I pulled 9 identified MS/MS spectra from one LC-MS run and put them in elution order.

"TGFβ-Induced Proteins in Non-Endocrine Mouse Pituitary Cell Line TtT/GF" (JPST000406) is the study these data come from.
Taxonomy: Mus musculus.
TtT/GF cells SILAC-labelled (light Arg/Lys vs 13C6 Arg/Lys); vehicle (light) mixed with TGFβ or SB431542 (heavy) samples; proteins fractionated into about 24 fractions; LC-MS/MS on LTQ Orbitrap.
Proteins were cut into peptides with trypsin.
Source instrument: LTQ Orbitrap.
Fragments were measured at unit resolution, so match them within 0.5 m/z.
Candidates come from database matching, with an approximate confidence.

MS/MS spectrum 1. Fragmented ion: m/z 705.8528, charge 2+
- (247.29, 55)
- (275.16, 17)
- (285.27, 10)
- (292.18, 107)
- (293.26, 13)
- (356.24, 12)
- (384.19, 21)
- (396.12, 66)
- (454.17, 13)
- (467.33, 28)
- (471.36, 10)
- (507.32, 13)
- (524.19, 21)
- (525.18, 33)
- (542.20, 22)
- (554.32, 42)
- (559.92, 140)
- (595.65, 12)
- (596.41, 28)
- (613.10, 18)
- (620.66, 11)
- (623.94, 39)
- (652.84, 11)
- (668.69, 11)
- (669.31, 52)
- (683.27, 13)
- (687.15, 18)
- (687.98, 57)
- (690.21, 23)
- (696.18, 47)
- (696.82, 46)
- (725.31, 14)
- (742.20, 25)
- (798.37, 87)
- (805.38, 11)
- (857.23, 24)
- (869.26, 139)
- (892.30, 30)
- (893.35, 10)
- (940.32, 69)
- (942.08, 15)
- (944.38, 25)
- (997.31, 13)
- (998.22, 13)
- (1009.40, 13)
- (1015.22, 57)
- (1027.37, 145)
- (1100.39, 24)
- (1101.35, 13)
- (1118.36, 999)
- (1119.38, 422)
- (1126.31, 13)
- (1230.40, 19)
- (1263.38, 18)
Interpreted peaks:
| m/z | ion |
|---|---|
| 292.18 | y2-17 |
| 384.19 | b4 |
| 396.12 | y3 |
| 467.33 | y4 |
| 524.19 | b6-18 |
| 525.18 | b6-17 |
| 542.20 | b6 |
| 554.32 | y5 |
| 669.31 | y6 |
| 696.82 | p-18(2+) |
| 742.20 | b8 |
| 798.37 | y7 |
| 857.23 | b9 |
| 869.26 | y8 |
| 940.32 | y9 |
| 944.38 | b10 |
| 1015.22 | b11 |
| 1027.37 | y10 |
Suggested sequence: VANVSAAEDSASQR[+6.0201] (99%)
Precursor mass error: +4.8 ppm; Share of listed intensity explained: 31%; Observed mass: 1409.691 Da

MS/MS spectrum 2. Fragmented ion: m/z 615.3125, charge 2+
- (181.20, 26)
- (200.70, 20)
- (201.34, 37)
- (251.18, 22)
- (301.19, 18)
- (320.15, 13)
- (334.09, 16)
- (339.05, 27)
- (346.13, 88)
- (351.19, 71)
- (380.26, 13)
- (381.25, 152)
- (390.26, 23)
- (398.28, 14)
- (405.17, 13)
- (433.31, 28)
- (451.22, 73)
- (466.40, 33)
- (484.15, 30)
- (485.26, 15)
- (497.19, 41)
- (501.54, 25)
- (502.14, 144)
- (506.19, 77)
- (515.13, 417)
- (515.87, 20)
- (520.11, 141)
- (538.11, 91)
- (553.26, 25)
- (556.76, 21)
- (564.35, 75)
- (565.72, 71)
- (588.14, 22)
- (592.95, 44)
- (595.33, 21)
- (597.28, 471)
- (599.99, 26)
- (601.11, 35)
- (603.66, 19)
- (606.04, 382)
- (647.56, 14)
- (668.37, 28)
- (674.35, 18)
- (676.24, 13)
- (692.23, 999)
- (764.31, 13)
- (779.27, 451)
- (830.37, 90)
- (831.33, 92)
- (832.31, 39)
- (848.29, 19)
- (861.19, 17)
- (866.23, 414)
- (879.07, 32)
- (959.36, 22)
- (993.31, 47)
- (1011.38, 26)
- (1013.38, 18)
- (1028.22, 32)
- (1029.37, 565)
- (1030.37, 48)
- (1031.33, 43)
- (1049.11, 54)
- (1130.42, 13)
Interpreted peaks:
| m/z | ion |
|---|---|
| 346.13 | b3-18 |
| 351.19 | y3 |
| 381.25 | y7-18(2+) |
| 390.26 | y7(2+) |
| 451.22 | b4 |
| 515.13 | y9(2+) |
| 520.11 | b5-18 |
| 538.11 | b5 |
| 565.72 | y10(2+) |
| 595.33 | y5 |
| 606.04 | p-18(2+) |
| 692.23 | y6 |
| 779.27 | y7 |
| 848.29 | y8-18 |
| 866.23 | y8 |
| 1011.38 | y9-18 |
| 1029.37 | y9 |
| 1030.37 | y9+i |
Suggested sequence: VTYSSPEDGIR[+6.0201] (99%)
Precursor mass error: +6.0 ppm; Share of listed intensity explained: 67%; Observed mass: 1228.610 Da

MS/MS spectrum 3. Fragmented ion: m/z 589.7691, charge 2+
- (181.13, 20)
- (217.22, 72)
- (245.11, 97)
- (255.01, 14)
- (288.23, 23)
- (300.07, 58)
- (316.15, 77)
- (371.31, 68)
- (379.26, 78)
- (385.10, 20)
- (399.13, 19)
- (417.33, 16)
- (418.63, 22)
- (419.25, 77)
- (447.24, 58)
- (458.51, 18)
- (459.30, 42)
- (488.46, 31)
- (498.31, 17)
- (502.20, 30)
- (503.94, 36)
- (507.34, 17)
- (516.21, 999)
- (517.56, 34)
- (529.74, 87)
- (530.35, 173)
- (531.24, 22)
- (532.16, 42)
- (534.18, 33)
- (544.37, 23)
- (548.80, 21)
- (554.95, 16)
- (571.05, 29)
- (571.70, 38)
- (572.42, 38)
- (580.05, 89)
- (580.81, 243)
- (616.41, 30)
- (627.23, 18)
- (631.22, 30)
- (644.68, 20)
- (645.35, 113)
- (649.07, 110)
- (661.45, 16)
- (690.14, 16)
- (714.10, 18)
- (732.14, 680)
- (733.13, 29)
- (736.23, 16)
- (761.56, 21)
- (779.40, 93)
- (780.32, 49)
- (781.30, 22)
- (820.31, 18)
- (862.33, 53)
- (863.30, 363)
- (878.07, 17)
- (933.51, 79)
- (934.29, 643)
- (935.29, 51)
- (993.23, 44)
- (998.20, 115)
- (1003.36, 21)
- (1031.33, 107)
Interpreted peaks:
| m/z | ion |
|---|---|
| 217.22 | a2 |
| 245.11 | b2 |
| 288.23 | a3 |
| 316.15 | b3 |
| 419.25 | a4 |
| 447.24 | b4 |
| 459.30 | y3 |
| 516.21 | y9(2+) or b5-18 |
| 530.35 | y4 |
| 531.24 | y4+i |
| 534.18 | b5 |
| 580.81 | p-18(2+) |
| 631.22 | b6-18 |
| 645.35 | y5 |
| 649.07 | b6 |
| 732.14 | y6 |
| 733.13 | y6+i |
| 863.30 | y7 |
| 934.29 | y8 |
| 935.29 | y8+i |
| 998.20 | b9 |
| 1031.33 | y9 |
Suggested sequence: FPAMSDAYDR[+6.0201] (99%)
Precursor mass error: +5.7 ppm; Share of listed intensity explained: 74%; Observed mass: 1177.524 Da

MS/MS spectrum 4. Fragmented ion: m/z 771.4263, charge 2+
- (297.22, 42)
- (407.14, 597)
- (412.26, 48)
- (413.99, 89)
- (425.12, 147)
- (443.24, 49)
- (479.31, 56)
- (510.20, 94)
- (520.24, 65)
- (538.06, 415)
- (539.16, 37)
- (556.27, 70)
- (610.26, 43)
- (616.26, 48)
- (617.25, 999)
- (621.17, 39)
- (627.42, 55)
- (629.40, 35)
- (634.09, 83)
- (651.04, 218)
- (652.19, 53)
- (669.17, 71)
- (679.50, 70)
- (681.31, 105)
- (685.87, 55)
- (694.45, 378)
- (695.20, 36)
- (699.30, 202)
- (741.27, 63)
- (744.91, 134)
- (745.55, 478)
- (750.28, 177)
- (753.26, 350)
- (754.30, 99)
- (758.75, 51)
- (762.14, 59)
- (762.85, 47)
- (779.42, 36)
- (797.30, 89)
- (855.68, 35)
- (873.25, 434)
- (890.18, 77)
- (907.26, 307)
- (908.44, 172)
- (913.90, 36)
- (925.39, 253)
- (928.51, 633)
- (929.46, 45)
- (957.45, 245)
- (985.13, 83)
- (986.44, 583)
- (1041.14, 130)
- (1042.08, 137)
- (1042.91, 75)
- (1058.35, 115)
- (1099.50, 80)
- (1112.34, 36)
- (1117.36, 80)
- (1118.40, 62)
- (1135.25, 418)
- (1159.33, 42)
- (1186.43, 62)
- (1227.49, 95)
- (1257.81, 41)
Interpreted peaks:
| m/z | ion |
|---|---|
| 407.14 | y3 |
| 425.12 | b4-18 |
| 443.24 | b4 |
| 520.24 | y4 |
| 538.06 | b5-18 |
| 556.27 | b5 |
| 617.25 | y5 |
| 651.04 | b6-18 |
| 669.17 | b6 |
| 745.55 | y6 |
| 779.42 | b7-18 |
| 797.30 | b7 |
| 873.25 | y7 |
| 907.26 | b8-18 |
| 908.44 | b8-18+i |
| 925.39 | b8 |
| 986.44 | y8 |
| 1099.50 | y9 |
| 1117.36 | b10-18 |
| 1135.25 | b10 |
| 1227.49 | y10 |
Suggested sequence: EGQQILQQPLPER[+6.0201] (99%)
Precursor mass error: +4.9 ppm; Share of listed intensity explained: 56%; Observed mass: 1540.838 Da

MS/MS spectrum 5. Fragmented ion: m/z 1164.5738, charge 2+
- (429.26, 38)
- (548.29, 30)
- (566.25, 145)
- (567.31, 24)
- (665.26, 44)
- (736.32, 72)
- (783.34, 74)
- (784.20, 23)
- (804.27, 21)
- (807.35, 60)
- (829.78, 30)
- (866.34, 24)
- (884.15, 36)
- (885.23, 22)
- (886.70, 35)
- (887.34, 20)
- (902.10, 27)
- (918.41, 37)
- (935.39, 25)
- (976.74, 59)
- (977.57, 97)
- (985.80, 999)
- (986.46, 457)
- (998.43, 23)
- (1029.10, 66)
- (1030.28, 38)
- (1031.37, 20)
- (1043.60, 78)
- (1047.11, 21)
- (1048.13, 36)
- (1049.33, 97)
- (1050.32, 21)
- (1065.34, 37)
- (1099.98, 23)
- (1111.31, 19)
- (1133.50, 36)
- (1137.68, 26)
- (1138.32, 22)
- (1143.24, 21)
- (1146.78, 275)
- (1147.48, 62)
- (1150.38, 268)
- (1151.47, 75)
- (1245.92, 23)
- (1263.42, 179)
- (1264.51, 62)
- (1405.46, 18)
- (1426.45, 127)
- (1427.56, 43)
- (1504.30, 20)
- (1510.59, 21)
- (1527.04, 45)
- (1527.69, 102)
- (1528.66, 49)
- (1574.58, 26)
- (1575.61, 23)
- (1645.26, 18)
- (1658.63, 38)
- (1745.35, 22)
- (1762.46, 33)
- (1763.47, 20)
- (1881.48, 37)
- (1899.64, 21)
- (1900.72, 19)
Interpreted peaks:
| m/z | ion |
|---|---|
| 429.26 | y3 |
| 548.29 | y4-18 |
| 566.25 | y4 |
| 567.31 | y4+i |
| 665.26 | y5 |
| 736.32 | y6 |
| 783.34 | b7-18 |
| 807.35 | y7 |
| 829.78 | y14(2+) |
| 884.15 | b8-18 |
| 902.10 | b8 |
| 918.41 | y8-17 |
| 935.39 | y8 |
| 985.80 | y17(2+) |
| 1043.60 | y18(2+) |
| 1049.33 | y9 |
| 1050.32 | y9+i |
| 1065.34 | b9 |
| 1099.98 | y19(2+) |
| 1133.50 | y10-17 |
| 1150.38 | y10 |
| 1151.47 | y10+i |
| 1263.42 | y11 |
| 1264.51 | y11+i |
| 1426.45 | y12 |
| 1427.56 | y12+i |
| 1510.59 | y13-17 |
| 1527.69 | y13 |
| 1528.66 | y13+i |
| 1574.58 | b14-18 |
| 1658.63 | y14 |
| 1899.64 | b17 |
| 1900.72 | b17+i |
Suggested sequence: ELDPTNMTYITNQAAVHFEK[+6.0201] (99%)
Precursor mass error: +5.6 ppm; Share of listed intensity explained: 64%; Observed mass: 2327.133 Da

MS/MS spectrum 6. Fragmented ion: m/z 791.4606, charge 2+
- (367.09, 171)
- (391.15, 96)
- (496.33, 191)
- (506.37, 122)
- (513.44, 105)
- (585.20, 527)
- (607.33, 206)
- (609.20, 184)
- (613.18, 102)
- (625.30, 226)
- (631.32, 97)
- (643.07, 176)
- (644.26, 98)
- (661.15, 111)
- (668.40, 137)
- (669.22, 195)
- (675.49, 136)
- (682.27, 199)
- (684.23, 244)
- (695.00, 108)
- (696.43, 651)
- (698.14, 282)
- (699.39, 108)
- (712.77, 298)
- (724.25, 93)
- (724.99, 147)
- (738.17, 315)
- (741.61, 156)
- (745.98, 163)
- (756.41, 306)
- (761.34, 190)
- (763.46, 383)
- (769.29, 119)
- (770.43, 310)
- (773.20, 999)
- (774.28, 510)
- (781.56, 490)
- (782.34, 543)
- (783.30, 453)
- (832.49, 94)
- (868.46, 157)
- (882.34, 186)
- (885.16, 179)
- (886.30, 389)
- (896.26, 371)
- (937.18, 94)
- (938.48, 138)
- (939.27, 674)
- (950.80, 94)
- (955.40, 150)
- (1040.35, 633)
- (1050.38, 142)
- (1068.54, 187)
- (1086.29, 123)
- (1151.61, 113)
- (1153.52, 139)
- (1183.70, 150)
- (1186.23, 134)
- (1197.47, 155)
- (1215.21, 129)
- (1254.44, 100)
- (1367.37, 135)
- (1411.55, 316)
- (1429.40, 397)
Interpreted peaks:
| m/z | ion |
|---|---|
| 367.09 | y3 |
| 496.33 | y4 |
| 609.20 | y5 |
| 625.30 | b6-18 |
| 643.07 | b6 |
| 644.26 | b6+i |
| 682.27 | b7-18 |
| 684.23 | y13(2+) |
| 696.43 | y6 |
| 782.34 | p-18(2+) |
| 868.46 | b9-18 |
| 882.34 | y8 |
| 886.30 | b9 |
| 939.27 | y9 |
| 955.40 | b10-18 |
| 1040.35 | y10 |
| 1068.54 | b11-18 |
| 1086.29 | b11 |
| 1153.52 | y11 |
| 1197.47 | b12-18 |
| 1254.44 | y12 |
| 1367.37 | y13 |
| 1411.55 | b14-18 |
| 1429.40 | b14 |
Suggested sequence: TILTLTGVSSLEDVK[+6.0201] (99%)
Precursor mass error: +6.2 ppm; Share of listed intensity explained: 42%; Observed mass: 1580.907 Da

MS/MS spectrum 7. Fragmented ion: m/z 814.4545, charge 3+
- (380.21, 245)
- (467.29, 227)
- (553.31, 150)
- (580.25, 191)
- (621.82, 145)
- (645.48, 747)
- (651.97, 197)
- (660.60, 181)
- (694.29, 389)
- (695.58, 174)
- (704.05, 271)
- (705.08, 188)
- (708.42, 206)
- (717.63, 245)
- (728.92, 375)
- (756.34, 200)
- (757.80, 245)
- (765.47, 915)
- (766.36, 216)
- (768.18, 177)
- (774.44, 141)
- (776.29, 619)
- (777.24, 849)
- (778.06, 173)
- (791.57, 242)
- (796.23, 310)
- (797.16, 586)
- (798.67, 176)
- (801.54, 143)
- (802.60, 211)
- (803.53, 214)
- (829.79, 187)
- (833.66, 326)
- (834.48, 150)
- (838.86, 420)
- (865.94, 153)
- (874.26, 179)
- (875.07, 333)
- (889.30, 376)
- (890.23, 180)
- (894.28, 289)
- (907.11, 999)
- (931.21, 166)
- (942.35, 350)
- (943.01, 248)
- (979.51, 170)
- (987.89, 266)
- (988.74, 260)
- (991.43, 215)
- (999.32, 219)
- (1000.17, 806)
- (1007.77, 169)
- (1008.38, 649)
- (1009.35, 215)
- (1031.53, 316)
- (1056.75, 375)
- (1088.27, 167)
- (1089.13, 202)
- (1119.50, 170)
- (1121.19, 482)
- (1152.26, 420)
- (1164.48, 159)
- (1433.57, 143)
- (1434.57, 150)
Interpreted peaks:
| m/z | ion |
|---|---|
| 380.21 | y3 |
| 467.29 | y4 |
| 580.25 | y5 |
| 645.48 | y12(2+) |
| 660.60 | b12(2+) |
| 694.29 | y6 |
| 708.42 | b13-18(2+) |
| 717.63 | b13(2+) |
| 765.47 | y7 |
| 766.36 | y7+i |
| 774.44 | b14(2+) |
| 776.29 | b7 |
| 777.24 | y14(2+) |
| 829.79 | b15-18(2+) |
| 833.66 | y15(2+) |
| 838.86 | b15(2+) |
| 874.26 | b16(2+) |
| 889.30 | b8 |
| 890.23 | b8+i |
| 894.28 | y8 |
| 907.11 | y16(2+) |
| 931.21 | b17(2+) |
| 942.35 | y17(2+) |
| 987.89 | b18(2+) |
| 1000.17 | y18(2+) |
| 1008.38 | y9 |
| 1009.35 | y9+i |
| 1031.53 | b19(2+) |
| 1056.75 | y19(2+) |
| 1121.19 | y20(2+) |
| 1152.26 | b10 |
| 1164.48 | y21(2+) |
| 1433.57 | b13 |
| 1434.57 | b13+i |
Suggested sequence: ISELDAFLK[+6.0201]EPALNEANLSNLK[+6.0201] (99%)
Precursor mass error: +6.7 ppm; Share of listed intensity explained: 66%; Observed mass: 2440.342 Da

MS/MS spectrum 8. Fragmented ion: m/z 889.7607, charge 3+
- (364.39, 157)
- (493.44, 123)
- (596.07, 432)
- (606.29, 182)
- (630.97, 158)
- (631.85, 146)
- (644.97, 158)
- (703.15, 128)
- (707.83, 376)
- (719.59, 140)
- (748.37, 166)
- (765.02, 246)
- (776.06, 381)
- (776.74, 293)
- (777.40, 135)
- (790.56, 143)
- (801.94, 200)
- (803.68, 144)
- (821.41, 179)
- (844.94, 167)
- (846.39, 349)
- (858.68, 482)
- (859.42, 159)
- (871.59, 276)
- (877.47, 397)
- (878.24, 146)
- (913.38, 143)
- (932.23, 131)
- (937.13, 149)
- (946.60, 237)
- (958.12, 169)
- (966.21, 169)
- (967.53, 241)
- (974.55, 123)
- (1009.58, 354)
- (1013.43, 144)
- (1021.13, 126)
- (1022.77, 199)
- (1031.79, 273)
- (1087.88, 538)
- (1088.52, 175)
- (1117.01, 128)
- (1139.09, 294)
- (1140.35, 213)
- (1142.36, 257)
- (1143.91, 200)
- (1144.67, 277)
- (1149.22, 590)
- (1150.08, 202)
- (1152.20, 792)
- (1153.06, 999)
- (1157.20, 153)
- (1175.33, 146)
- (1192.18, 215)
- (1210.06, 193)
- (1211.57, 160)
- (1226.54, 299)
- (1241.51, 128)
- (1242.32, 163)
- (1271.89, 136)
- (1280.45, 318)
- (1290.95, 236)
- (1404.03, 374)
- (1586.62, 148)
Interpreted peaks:
| m/z | ion |
|---|---|
| 364.39 | y3 |
| 606.29 | y5 |
| 719.59 | y6 |
| 765.02 | b13(2+) |
| 776.06 | y7 |
| 846.39 | b14(2+) |
| 946.60 | b16(2+) |
| 1087.88 | b19(2+) |
| 1149.22 | y20(2+) |
| 1152.20 | b20(2+) |
| 1226.54 | y11 |
| 1242.32 | y21(2+) |
| 1290.95 | y22(2+) |
Suggested sequence: SPWSMDENLMHISYEAGILENPK[+6.0201] (99%)
Precursor mass error: +5.6 ppm; Share of listed intensity explained: 28%; Observed mass: 2666.260 Da

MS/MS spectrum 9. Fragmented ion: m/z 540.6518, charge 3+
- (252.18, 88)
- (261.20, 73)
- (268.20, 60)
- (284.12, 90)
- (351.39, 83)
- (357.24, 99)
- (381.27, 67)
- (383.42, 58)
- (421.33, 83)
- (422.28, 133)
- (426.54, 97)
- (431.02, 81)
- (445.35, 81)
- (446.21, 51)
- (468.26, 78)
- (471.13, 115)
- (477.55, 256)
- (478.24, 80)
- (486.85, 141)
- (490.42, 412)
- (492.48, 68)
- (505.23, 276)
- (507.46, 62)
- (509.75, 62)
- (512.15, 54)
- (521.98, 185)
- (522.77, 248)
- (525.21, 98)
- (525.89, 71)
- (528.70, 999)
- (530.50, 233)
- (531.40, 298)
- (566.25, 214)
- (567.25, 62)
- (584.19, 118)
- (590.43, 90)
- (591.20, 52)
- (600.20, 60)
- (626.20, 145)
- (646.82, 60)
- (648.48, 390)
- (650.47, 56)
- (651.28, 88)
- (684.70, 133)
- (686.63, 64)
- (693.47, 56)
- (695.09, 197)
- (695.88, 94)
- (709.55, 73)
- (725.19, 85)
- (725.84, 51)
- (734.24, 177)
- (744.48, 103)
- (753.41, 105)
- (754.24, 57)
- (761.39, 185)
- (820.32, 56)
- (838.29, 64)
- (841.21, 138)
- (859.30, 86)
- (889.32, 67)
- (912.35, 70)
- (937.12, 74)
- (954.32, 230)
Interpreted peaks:
| m/z | ion |
|---|---|
| 252.18 | y2 |
| 268.20 | y5(2+) |
| 351.39 | y3 |
| 357.24 | b7-18(2+) or b4-18 |
| 381.27 | y7(2+) |
| 421.33 | b8-18(2+) |
| 422.28 | y4 |
| 445.35 | y8(2+) |
| 471.13 | b5-18 |
| 486.85 | b9(2+) |
| 509.75 | y9(2+) |
| 566.25 | y10(2+) |
| 584.19 | b6-18 |
| 648.48 | y6 |
| 734.24 | b14(2+) |
| 761.39 | y7 |
| 859.30 | b8 |
Suggested sequence: ETSGNLEQLLLAVVK[+6.0201] (99%)
Precursor mass error: +6.1 ppm; Share of listed intensity explained: 26%; Observed mass: 1618.934 Da